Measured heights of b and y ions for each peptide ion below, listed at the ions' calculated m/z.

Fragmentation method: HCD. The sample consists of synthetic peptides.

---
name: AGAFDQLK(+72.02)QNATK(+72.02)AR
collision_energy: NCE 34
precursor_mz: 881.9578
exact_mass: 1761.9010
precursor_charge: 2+
mzs: [1060.575, 860.458, 1173.659, 732.400, 175.119, 1416.744, 1301.717, 618.357, 200.103, 547.320, 446.272, 246.156, 462.198, 347.171, 129.066, 1216.596, 703.341]
intensities: [100, 77, 55, 50, 32, 29, 26, 24, 23, 22, 18, 16, 13, 8, 8, 8, 8]
ann: ["y8", "y7", "y9", "y6", "y1", "y11", "y10", "y5", "b3", "y4", "y3", "y2", "b5", "b4", "b2", "b11", "b7"]

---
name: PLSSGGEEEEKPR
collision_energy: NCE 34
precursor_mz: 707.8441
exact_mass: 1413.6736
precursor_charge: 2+
mzs: [1204.544, 1117.512, 1030.480, 211.144, 602.776, 1317.628, 272.172, 298.176, 973.458, 400.267, 787.394, 529.309, 175.119, 916.437, 658.352]
intensities: [100, 36, 27, 27, 24, 19, 15, 14, 14, 10, 7, 7, 5, 4, 4]
ann: ["y11", "y10", "y9", "b2", "y11(2+)", "y12", "y2", "b3", "y8", "y3", "y6", "y4", "y1", "y7", "y5"]

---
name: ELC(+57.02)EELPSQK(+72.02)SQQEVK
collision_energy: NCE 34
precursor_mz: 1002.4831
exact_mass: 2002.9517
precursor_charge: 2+
mzs: [1230.632, 918.489, 718.373, 147.113, 1343.717, 243.134, 246.181, 1601.802, 937.962]
intensities: [100, 32, 27, 18, 14, 13, 7, 7, 6]
ann: ["y10", "y7", "y6", "y1", "y11", "b2", "y2", "y13", "y15(2+)"]

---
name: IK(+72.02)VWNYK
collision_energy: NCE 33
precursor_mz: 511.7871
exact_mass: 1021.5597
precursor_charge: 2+
mzs: [709.367, 909.483, 610.298, 314.207, 424.219, 310.176, 147.113, 413.276, 455.245, 599.355, 713.398]
intensities: [100, 69, 62, 51, 45, 31, 20, 17, 10, 3, 2]
ann: ["y5", "y6", "y4", "b2", "y3", "y2", "y1", "b3", "y6(2+)", "b4", "b5"]

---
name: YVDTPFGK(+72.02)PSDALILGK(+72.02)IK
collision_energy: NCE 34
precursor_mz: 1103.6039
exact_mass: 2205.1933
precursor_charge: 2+
mzs: [1226.735, 630.419, 517.334, 1483.873, 263.139, 378.166, 1727.994, 743.503, 927.624, 147.113, 460.313, 864.501, 260.197, 1426.852, 980.472, 1042.651, 479.214, 1630.941, 856.587, 1129.683]
intensities: [100, 27, 23, 15, 13, 13, 13, 12, 11, 9, 7, 7, 6, 6, 5, 5, 5, 5, 4, 4]
ann: ["y11", "y5", "y4", "y13", "b2", "b3", "y15", "y6", "y8", "y1", "y3", "y15(2+)", "y2", "y12", "b8", "y9", "b4", "y14", "y7", "y10"]

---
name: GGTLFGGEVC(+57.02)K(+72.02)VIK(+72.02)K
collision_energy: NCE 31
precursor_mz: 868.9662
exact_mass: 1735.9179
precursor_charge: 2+
mzs: [216.098, 147.113, 460.313, 347.229, 476.250, 329.182, 559.381, 818.404, 759.497, 1261.682, 1277.620, 115.050, 1204.661, 589.779, 602.834, 795.913]
intensities: [100, 72, 59, 46, 42, 41, 21, 14, 14, 14, 8, 5, 5, 4, 4, 4]
ann: ["b3", "y1", "y3", "y2", "b5", "b4", "y4", "b9", "y5", "y10", "b12", "b2", "y9", "b11(2+)", "y9(2+)", "b14(2+)"]

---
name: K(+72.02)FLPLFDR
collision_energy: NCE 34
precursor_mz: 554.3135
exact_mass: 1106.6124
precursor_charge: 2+
mzs: [647.351, 760.435, 348.192, 175.119, 907.504, 461.276, 550.298, 324.179, 437.214, 290.146, 380.721]
intensities: [100, 50, 33, 26, 24, 21, 6, 6, 5, 2, 1]
ann: ["y5", "y6", "b2", "y1", "y7", "b3", "y4", "y5(2+)", "y3", "y2", "y6(2+)"]

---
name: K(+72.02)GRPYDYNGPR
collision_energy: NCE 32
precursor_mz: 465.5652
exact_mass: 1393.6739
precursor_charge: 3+
mzs: [789.389, 443.236, 329.193, 272.172, 597.786, 395.198, 175.119, 606.299, 414.246, 569.275, 256.153, 258.145, 952.452, 165.100, 674.362, 721.326, 981.442, 884.390, 207.627, 337.685, 476.730]
intensities: [100, 86, 82, 72, 67, 53, 48, 41, 35, 20, 18, 15, 15, 12, 11, 10, 7, 6, 4, 4, 3]
ann: ["b6", "y4", "y3", "y2", "y10(2+)", "b6(2+)", "y1", "y5", "b3", "y9(2+)", "b4(2+)", "b2", "b7", "y3(2+)", "b5", "y6", "y8", "y7", "b3(2+)", "b5(2+)", "b7(2+)"]

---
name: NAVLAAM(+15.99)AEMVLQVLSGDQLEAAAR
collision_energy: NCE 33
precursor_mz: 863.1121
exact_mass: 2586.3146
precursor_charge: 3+
mzs: [1017.496, 175.119, 1130.580, 285.156, 930.464, 509.252, 398.240, 758.416, 1229.648, 186.087, 1358.681, 517.273, 1357.707, 1024.511, 246.156, 873.442, 630.357, 388.230, 469.277]
intensities: [100, 97, 83, 75, 65, 61, 34, 33, 29, 28, 27, 23, 22, 22, 15, 15, 15, 14, 12]
ann: ["y10", "y1", "y11", "b3", "y9", "y10(2+)", "b4", "y7", "y12", "b2", "b13", "y5", "y13", "y19(2+)", "y2", "y8", "y6", "y4", "b5"]